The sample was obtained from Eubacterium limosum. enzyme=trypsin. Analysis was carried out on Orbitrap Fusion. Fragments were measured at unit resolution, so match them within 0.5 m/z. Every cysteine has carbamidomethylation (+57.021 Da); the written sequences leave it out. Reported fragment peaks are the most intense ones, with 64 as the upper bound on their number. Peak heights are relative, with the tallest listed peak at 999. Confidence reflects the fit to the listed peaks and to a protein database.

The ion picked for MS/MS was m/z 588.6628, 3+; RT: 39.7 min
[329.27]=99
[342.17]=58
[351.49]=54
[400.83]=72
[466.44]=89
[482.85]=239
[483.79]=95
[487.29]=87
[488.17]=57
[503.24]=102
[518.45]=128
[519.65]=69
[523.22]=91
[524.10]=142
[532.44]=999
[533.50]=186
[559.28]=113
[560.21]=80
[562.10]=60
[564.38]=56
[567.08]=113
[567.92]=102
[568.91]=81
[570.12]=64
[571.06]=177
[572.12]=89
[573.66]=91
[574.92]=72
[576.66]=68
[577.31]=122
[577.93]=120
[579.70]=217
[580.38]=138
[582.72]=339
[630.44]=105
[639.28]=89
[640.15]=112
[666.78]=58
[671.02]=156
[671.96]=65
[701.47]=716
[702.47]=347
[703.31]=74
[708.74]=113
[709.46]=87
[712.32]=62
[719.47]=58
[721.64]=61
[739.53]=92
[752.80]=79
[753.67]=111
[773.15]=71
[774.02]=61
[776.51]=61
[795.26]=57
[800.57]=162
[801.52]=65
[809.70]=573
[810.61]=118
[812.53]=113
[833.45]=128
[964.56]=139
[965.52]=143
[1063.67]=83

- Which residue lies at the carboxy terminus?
  That is lysine (K).

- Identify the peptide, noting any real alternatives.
  AAAQYTLNMVLTNILK (prob. 99%)

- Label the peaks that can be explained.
  532.44 [b10²⁺], 701.47 [y6], 809.70 [b15²⁺], 702.47 [y6 iso1], 582.72 [parent-H2O³⁺], 482.85 [b9²⁺], 800.57 [y7], 964.56 [b9], 833.45 [b8], 630.44 [y11²⁺ or b12-H2O²⁺], 523.22 [y9²⁺ or b10-H2O²⁺], 466.44 [y8²⁺], 639.28 [b12²⁺], 487.29 [y4 or b5-H2O], 1063.67 [b10], 400.83 [y7²⁺], 801.52 [y7 iso1], 342.17 [b4], 719.47 [b7]

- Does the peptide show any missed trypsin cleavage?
  No, none.